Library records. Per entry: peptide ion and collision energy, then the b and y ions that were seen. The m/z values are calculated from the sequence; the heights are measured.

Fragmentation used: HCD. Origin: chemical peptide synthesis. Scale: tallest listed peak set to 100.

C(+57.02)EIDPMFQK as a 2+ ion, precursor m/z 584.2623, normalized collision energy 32
147.113 83 y1
275.171 27 y2
290.081 94 b2
325.670 7 y5²⁺
383.184 10 y6²⁺
403.165 22 b3
422.240 44 y3
518.192 14 b4
553.280 1 y4
650.333 100 y5
746.285 8 b6
765.360 37 y6
878.444 14 y7
1007.487 12 y8

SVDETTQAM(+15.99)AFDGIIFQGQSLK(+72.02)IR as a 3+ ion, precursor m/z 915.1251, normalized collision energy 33
175.119 100 y1
187.108 8 b2
288.203 49 y2
431.177 6 b4
488.319 13 y3
601.403 8 y4
688.435 18 y5
716.420 99 y12²⁺
816.494 10 y6
832.368 6 b8
873.515 64 y7
1001.574 22 y8
1148.642 54 y9
1261.726 24 y10
1369.558 6 b13

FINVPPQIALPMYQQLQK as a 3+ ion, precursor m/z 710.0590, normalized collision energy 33
147.113 9 y1
261.160 15 b2
275.171 4 y2
375.203 30 b3
388.255 5 y3
474.271 16 b4
516.314 8 y4
518.268 22 y8²⁺
571.324 6 b5
644.373 5 y5
668.377 3 b6
796.435 41 b7
807.436 24 y6
827.953 21 y14²⁺
909.519 6 b8
934.509 2 y16²⁺
938.476 12 y7
980.556 12 b9
1035.529 100 y8
1148.613 11 y9
1219.650 8 y10
1332.734 4 y11

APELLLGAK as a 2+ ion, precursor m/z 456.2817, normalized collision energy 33
147.113 22 y1
169.097 28 b2
218.150 6 y2
275.171 31 y3
298.140 11 b3
388.255 30 y4
420.763 100 y8²⁺
501.340 29 y5
524.308 2 b5
614.424 58 y6
743.466 78 y7
840.519 15 y8

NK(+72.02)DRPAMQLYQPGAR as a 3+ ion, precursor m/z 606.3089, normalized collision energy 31
175.119 46 y1
200.619 6 y4²⁺
246.156 1 y2
293.651 1 b4²⁺
303.178 10 y3
315.166 17 b2
342.177 5 b5²⁺
377.696 14 b6²⁺
400.230 100 y4
402.722 5 y7²⁺
430.193 2 b3
443.216 6 b7²⁺
466.751 1 y8²⁺
507.245 29 b8²⁺
528.289 45 y5
563.787 11 b9²⁺
586.294 4 b4
616.316 1 y11²⁺
645.319 4 b10²⁺
683.347 1 b5
691.352 65 y6
694.367 6 y12²⁺
709.348 5 b11²⁺
751.880 45 y13²⁺
754.384 21 b6
757.875 1 b12²⁺
804.436 42 y7
851.938 5 y14²⁺
885.425 25 b7
932.495 13 y8
1013.483 20 b8
1063.535 2 y9
1126.567 11 b9
1134.572 1 y10
1231.625 1 y11
1289.631 10 b10